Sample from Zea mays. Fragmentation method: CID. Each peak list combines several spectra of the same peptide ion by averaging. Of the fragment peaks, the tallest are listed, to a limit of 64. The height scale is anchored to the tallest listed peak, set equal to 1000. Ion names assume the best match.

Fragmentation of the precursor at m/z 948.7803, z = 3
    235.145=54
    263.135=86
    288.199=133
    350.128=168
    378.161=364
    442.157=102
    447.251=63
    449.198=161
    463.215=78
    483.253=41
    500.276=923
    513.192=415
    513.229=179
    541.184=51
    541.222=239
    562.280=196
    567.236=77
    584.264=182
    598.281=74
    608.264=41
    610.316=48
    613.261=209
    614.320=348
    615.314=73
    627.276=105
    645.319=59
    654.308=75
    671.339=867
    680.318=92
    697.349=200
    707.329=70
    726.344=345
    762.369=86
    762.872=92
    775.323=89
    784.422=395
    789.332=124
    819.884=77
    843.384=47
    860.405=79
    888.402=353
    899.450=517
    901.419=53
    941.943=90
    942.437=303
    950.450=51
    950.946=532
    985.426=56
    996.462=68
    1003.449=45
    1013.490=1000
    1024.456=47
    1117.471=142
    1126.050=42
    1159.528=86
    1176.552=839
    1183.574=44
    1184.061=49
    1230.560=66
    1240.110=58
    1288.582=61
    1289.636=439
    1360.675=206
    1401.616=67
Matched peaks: 288.199 is y2 +LR; 500.276 is y4 +PD; 614.320 is y5 +N; 671.339 is y6 +G; 784.422 is y7 +L; 899.450 is y8 +D; 1013.490 is y9 +N; 1176.552 is y10 +Y; 1289.636 is y11 +L; 645.319 is y11++; 1360.675 is y12 +A; 762.369 is y13++ +Y; 819.884 is y14++ +D; 901.419 is y15++ +Y; 950.946 is y16++ +V; 483.253 is y4-NH3; 654.308 is y6-NH3; 996.462 is y9-NH3; 1159.528 is y10-NH3; 941.943 is y16-H2O++; 942.437 is y16-NH3++; 235.145 is int. VY-CO; 263.135 is int. VY; 350.128 is int. DYA; 378.161 is int. VYD; 442.157 is int. YDY; 463.215 is int. DYAL; 513.192 is int. YDYA; 541.222 is int. VYDY; 615.314 is y5 iso1; 762.872 is y13++ iso1
ID: PFQ[Deamidated]PW[Oxidation]DRVYDYALYNDLGNPDLR, 0.85; or PFQPW[Oxidation]DR[Deamidated]VYDYALYNDLGNPDLR, 0.15
The site of the modification is ambiguous.
Theoretical neutral mass: 2843.3191 Da
Cleavages seen: 14 of 22
Stretches of unproven order: P1-R7, P20-D21, L22-R23